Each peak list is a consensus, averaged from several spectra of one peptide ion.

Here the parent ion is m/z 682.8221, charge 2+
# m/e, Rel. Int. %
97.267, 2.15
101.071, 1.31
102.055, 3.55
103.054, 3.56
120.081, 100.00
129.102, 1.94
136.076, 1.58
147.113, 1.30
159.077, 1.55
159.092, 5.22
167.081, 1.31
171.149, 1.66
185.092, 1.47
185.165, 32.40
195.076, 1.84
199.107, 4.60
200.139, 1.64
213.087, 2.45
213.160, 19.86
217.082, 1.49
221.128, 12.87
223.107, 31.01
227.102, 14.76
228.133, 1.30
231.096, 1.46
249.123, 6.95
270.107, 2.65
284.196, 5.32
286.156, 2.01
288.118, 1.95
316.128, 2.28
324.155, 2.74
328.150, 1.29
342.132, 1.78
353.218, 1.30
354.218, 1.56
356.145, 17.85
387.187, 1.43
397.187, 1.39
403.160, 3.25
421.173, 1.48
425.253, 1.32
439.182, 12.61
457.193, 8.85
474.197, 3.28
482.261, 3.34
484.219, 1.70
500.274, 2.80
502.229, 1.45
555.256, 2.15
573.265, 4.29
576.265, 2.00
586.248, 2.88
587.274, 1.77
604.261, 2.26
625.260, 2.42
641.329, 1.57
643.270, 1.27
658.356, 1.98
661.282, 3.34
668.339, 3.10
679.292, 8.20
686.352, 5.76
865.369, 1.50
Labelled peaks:
y2+ +FG	223.107
y3+ +T	324.155
y6+ +PEE	679.292
y7+ +W	865.369
b2+ +VI	213.160
b3+ +A	284.196
b5+ +SQ(+0.98)	500.274
b6+ +W	686.352
y6-H2O+	661.282
b4-H2O+	353.218
b5-H2O+	482.261
b6-H2O+	668.339
a2+	185.165
a6+	658.356
int. AS	159.077
int. PE-CO	199.107
int. ET-H2O	213.087
int. SQ(+0.98)	217.082
int. TF-CO	221.128
int. PE	227.102
int. ET	231.096
int. TF	249.123
int. ASQ(+0.98)-H2O	270.107
int. ASQ(+0.98)	288.118
int. Q(+0.98)W	316.128
int. PEE	356.145
int. SQ(+0.98)W	403.160
int. PEET	457.193
int. ASQ(+0.98)W	474.197
int. PEETF	604.261
imm E	102.055
imm F	120.081
imm W	159.092
Assignment: VIASQ(+0.98)WPEETFG
Confidence: 99%
Calculated monoisotopic mass: 1363.6296 Da
Bond coverage: 6 of 11

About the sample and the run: This one is from Escherichia coli. Fragmentation was carried out by HCD.